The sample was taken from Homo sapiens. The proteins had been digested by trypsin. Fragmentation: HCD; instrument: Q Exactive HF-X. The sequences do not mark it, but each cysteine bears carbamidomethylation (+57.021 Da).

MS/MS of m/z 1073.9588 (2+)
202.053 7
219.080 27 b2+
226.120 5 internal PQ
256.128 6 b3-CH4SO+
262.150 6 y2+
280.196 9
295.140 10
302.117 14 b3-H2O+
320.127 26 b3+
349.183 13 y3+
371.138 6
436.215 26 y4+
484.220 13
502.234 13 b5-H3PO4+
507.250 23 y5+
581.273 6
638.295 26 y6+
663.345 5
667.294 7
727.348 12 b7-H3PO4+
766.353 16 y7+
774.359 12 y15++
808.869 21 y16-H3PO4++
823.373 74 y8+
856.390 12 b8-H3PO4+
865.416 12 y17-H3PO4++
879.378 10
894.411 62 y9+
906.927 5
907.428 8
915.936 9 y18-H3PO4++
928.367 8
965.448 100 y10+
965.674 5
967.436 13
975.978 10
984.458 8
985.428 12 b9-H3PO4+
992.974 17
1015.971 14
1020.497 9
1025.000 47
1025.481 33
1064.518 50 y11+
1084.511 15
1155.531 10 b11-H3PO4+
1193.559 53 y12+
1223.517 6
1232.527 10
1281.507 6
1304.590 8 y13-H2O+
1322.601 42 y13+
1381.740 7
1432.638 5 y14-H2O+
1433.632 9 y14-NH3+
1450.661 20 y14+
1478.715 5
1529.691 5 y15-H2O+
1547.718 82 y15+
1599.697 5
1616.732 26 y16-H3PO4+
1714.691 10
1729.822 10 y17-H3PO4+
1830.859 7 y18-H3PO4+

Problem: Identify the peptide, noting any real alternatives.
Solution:
  AM(ox)TLS(ph)PQEEVAAGQMASSSR (confidence 99%)